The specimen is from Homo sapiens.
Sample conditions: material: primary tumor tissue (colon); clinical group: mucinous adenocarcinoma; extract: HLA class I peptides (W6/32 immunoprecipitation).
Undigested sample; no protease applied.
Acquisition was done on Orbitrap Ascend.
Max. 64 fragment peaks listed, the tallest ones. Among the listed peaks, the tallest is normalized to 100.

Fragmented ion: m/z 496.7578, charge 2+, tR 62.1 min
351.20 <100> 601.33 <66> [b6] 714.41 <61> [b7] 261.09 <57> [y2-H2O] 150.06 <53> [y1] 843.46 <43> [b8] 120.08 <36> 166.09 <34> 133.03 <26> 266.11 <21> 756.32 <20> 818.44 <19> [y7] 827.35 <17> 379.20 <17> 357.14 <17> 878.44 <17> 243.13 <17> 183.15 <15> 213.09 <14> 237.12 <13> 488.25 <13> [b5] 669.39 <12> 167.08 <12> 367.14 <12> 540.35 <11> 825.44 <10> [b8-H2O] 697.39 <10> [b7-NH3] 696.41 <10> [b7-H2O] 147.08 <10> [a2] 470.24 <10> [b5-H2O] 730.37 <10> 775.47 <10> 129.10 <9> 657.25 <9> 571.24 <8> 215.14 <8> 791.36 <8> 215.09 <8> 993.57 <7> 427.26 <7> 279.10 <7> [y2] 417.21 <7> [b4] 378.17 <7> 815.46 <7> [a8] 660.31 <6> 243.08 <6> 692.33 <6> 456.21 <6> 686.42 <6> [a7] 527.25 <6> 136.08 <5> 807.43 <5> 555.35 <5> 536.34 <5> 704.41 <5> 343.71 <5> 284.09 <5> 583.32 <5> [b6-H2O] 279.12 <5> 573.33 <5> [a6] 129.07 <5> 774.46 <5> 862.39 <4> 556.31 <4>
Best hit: SSNKALLEM, probability 99%
PTMs: none | Formula: C41H73N11O15S | Mass error: +0.2 ppm | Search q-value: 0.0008 | Species: Homo sapiens | Observed mass: 991.501 Da | Order not fixed by the main ion series: N3-K4